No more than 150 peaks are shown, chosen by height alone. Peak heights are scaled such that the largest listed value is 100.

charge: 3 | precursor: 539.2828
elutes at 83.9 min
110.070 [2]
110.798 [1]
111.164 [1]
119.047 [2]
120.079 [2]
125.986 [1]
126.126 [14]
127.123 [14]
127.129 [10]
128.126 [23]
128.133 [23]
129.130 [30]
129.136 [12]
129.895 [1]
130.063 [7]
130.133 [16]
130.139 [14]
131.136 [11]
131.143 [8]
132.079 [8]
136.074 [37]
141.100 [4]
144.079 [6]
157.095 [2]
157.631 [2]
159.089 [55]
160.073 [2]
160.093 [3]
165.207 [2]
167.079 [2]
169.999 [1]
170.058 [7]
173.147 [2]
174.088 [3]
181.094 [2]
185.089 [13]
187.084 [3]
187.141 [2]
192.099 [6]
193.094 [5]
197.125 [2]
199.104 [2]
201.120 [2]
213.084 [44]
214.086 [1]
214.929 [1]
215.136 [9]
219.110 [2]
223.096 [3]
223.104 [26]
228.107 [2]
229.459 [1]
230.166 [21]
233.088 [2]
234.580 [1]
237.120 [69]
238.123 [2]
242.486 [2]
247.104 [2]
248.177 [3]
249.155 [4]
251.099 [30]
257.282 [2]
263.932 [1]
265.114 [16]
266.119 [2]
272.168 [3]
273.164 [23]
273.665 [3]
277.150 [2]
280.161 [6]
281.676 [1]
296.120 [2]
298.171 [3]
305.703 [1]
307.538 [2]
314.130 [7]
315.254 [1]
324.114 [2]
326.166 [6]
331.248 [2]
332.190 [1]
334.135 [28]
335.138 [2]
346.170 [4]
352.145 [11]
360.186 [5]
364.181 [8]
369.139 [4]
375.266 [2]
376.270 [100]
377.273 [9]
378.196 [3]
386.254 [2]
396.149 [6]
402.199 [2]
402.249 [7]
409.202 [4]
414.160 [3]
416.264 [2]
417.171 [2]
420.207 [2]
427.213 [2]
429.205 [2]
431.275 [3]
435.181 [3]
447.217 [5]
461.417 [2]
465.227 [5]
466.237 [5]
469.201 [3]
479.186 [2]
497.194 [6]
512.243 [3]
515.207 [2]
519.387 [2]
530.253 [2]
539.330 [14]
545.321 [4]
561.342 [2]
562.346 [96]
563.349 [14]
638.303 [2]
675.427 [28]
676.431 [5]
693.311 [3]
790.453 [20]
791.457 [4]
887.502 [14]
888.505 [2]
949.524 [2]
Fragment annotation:
376.270	y1
562.346	y2
237.120	a2
159.089	Imm-W
213.084	internal PD
136.074	Imm-Y
129.130	tag reporter
251.099	internal YS
675.427	y3
334.135	b3-H2O
223.104	internal YS-CO
273.164	y2-NH3 2+
128.133	tag reporter
128.126	tag reporter
230.166	tag ion
790.453	y4
265.114	b2
130.133	tag reporter
563.349	y2 isotope
887.502	y5
130.139	tag reporter
126.126	tag reporter
127.123	tag reporter
185.089	internal PD-CO
129.136	tag reporter
131.136	tag reporter
352.145	b3
127.129	tag reporter
215.136	internal LT
377.273	y1 isotope
131.143	tag reporter
364.181	internal SYL
314.130	internal TPD
497.194	b4-H2O
326.166	internal PDL
396.149	internal YSY-H2O
676.431	y3 isotope
465.227	internal SYLT
360.186	internal YLT-H2O
249.155	internal YL-CO
791.457	y4 isotope
545.321	y2-NH3
346.170	internal SYL-H2O
378.196	internal YLT
160.093	Imm-W isotope
414.160	internal YSY
273.665	y2-NH3 2+ isotope
512.243	internal PDLW
888.505	y5 isotope
233.088	internal YS-H2O
187.141	internal LT-CO
197.125	internal LT-H2O
277.150	internal YL
266.119	b2 isotope
335.138	b3-H2O isotope
199.104	internal TP
238.123	a2 isotope
427.213	internal LTPD
515.207	b4
181.094	internal TP-H2O
247.104	b2-H2O
296.120	internal TPD-H2O
281.676	y2 2+
214.086	internal PD isotope
Peptide call: TYSYLTPDLWK(tmt) 0.99
Modified residues: a TMT 6/10/11-plex tag on K11 | Molecular formula: C75[13C]4H115N14[15N]O21 | Precursor mass error: -14.3 ppm | Bond coverage: 8 of 10 | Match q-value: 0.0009 | Source protein: Small ribosomal subunit protein uS5 (Rps2, P25444) | Taxon: Mus musculus | Observed mass: 1614.827 Da

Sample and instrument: Sample from Mus musculus. Recorded for this sample: run type: fraction series; material: striatum; mixed conditions: vehicle + L-dopa and sitagliptin + L-dopa; fraction: fraction 01. Peptides were generated by digestion with trypsin. Measured on Orbitrap Exploris 240 (HCD).